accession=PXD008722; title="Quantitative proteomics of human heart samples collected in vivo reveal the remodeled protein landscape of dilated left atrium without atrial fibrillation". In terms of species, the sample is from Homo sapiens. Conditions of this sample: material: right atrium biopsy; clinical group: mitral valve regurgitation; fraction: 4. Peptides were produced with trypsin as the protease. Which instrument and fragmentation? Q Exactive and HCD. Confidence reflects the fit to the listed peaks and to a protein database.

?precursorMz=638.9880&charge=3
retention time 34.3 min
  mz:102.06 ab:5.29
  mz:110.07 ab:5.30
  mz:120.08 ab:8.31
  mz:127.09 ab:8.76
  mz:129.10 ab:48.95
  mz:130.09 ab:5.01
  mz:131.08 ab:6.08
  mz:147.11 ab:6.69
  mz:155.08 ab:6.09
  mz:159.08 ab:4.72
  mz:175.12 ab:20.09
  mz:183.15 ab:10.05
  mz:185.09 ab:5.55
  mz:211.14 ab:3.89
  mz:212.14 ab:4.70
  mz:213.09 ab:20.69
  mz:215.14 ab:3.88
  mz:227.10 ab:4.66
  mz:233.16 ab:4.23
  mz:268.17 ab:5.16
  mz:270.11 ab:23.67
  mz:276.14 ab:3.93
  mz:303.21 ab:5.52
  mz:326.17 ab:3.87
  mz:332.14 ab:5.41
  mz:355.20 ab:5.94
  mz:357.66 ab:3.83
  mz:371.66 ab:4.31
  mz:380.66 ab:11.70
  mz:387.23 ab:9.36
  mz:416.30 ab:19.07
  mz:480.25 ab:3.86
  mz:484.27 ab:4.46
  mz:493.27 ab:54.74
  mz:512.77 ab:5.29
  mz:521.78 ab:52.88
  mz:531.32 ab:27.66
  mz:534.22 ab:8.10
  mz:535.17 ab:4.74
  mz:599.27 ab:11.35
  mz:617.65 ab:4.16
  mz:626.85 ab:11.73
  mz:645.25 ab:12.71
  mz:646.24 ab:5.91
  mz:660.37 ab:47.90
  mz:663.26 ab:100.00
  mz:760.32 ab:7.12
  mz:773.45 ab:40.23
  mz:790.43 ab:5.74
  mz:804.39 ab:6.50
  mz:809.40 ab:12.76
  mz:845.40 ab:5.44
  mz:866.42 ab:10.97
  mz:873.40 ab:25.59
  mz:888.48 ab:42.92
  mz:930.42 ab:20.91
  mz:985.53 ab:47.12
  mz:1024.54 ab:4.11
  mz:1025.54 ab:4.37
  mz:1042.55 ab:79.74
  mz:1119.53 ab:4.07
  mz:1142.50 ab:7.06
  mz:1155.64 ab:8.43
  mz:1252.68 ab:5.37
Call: KM[+15.9949]EEEPLGPDLEDLKR (secure, 99%)
Mods: oxidation on M2
Chemical formula: C81H135N21O30S
Calculated monoisotopic mass: 1913.9404 Da
Precursor error: +0.9 ppm
Intensity explained: 87%
Source protein: Dystrophin (DMD, P11532)
Protein positions: 473-488
Taxon: Homo sapiens
Precursor neutral mass: 1913.942 Da
Residues whose order the peaks leave open: K1-M2
Fragment assignments:
- 663.26: b5
- 1042.55: y9
- 493.27: y8++
- 521.78: y9++
- 660.37: y5
- 985.53: y8
- 888.48: y7
- 773.45: y6
- 531.32: y4
- 873.40: b7
- 270.11: internal GPD
- 930.42: b8
- 213.09: internal PD
- 175.12: y1
- 416.30: y3
- 809.40: b7-CH4SO
- 645.25: b5-H2O
- 626.85: y11++
- 380.66: b6++
- 599.27: b5-CH4SO
- 866.42: b8-CH4SO
- 183.15: internal PL-CO
- 387.23: y6++
- 127.09: internal GP-CO
- 1155.64: y10
- 534.22: b4
- 760.32: b6
- 1142.50: b10
- 155.08: internal GP
- 185.09: internal PD-CO
- 303.21: y2
- 845.40: a7
- 332.14: b5++
- 1252.68: y11
- 102.06: imm(E)
- 512.77: y9-H2O++
- 268.17: internal PLG
- 535.17: internal M[+15.9949]EEE
- 212.14: b2-CH4SO
- 227.10: internal EP
- 484.27: y8-H2O++
- 1025.54: y9-H2O isotope
- 371.66: b6-H2O++
- 617.65: p-CH4SO+++
- 1024.54: y9-H2O
- 276.14: b2
- 211.14: internal PL
- 326.17: internal PDL
- 480.25: internal PLGPD